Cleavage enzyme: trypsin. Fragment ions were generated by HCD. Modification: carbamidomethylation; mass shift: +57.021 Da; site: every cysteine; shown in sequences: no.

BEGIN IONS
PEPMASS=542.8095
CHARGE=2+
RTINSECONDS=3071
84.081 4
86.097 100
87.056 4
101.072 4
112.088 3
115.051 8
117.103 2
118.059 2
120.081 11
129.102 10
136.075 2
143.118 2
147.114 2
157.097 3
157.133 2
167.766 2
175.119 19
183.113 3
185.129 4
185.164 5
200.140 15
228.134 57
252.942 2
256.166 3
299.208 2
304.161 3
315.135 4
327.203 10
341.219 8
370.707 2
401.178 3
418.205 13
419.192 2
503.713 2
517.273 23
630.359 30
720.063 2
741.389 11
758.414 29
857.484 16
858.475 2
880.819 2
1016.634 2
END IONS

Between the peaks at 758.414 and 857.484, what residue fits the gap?
The difference is 99.070, which corresponds to valine (V), residue mass 99.068.

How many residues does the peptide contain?
Its length is 9 residues.

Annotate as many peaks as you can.
86.097,Imm-L/I
87.056,a1+
101.072,Imm-Q
112.088,Imm-R-NH3
115.051,b1+
175.119,y1+
200.140,a2+
228.134,b2+
299.208,a3+
304.161,y2+
327.203,b3+
341.219,int. IVQ
370.707,y6-H2O++
401.178,y3-NH3+
418.205,y3+
517.273,y4+
630.359,y5+
741.389,y6-NH3+
758.414,y6+
857.484,y7+

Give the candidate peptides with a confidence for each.
[Carbamyl]-AIVQLVNER
Posterior probability: 0.99

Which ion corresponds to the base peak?
m/z 86.097 is assigned as Imm-L/I, that is, the immonium ion of leucine or isoleucine.

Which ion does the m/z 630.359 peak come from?
m/z: 630.359 | Ion: y5+ | Description: the last 5 residues (LVNER), charge 1+

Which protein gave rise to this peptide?
Platelet-activating factor acetylhydrolase IB subunit alpha1 (PAFAH1B3, Q15102), residues 119 to 127.

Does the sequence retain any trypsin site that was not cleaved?
None present.